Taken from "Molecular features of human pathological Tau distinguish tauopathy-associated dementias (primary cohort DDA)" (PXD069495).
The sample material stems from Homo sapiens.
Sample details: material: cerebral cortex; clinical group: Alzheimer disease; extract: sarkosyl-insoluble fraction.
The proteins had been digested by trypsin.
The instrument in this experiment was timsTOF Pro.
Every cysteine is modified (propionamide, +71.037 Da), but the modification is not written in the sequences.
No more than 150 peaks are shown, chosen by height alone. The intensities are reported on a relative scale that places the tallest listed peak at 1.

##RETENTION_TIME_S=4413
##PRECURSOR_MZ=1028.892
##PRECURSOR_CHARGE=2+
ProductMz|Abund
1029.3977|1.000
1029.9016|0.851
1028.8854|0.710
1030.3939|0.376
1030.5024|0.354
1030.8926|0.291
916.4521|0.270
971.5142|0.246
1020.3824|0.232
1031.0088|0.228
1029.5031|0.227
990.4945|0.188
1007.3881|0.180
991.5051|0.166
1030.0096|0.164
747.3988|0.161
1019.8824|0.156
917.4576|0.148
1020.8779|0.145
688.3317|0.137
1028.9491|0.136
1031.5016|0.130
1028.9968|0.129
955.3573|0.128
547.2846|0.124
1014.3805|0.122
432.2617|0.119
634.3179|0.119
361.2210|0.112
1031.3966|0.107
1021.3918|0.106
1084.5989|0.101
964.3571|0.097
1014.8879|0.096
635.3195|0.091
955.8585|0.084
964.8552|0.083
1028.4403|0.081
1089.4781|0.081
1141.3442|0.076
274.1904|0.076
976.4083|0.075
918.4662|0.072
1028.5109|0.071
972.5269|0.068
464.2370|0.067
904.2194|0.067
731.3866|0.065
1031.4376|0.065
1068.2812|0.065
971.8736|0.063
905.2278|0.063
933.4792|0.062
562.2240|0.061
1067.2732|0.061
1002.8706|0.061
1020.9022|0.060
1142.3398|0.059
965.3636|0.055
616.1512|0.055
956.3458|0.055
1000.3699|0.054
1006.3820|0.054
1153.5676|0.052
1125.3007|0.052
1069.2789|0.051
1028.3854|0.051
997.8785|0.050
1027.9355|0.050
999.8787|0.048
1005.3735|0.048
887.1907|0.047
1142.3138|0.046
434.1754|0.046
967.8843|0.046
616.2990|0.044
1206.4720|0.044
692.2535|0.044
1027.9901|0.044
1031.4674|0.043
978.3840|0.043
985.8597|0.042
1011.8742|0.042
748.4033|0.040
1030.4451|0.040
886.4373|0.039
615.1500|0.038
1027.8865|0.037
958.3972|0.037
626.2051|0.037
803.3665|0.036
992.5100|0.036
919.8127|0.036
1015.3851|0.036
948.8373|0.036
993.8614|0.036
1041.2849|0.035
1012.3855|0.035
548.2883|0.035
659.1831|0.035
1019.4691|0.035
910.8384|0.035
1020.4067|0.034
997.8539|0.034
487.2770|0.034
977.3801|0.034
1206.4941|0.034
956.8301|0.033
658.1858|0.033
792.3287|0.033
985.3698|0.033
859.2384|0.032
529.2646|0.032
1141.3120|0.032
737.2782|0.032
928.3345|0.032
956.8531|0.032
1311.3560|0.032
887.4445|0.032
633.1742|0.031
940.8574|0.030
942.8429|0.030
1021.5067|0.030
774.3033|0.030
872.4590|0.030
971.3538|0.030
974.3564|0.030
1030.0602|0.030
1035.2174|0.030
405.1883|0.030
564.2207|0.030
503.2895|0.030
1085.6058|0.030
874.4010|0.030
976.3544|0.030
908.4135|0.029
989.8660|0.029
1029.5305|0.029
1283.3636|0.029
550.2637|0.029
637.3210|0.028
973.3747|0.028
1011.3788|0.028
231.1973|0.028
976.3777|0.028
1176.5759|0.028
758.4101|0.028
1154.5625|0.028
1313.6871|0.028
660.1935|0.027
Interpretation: NGFDQCDYGWLSDASVR and an iron(III) ion in place of three protons (+52.911 Da), position not fixed by the fragments
Estimated probability: 0.90
From protein: Versican core protein (VCAN, P13611)
Residues: 289-305
Organism: Homo sapiens
Neutral mass: 2055.769 Da
Assigned peaks:
274.19: y2
361.22: y3
432.26: y4
547.28: y5
634.32: y6
747.40: y7
933.48: y8
990.49: y9
1153.57: y10
971.87: y16++
434.18: b4
562.22: b5
904.22: b7
1067.27: b8
529.26: y5-H2O
616.30: y6-H2O
916.45: y8-NH3
887.19: b7-NH3
1019.88: p-H2O++
1020.38: p-NH3++
1028.89: p++
548.29: y5 13C
635.32: y6 13C
748.40: y7 13C
905.23: b7 13C
917.46: y8-NH3 13C
918.47: y8-NH3 13C2
991.51: y9 13C
992.51: y9 13C2
1020.88: p-NH3++ 13C
1068.28: b8 13C
1069.28: b8 13C2
1154.56: y10 13C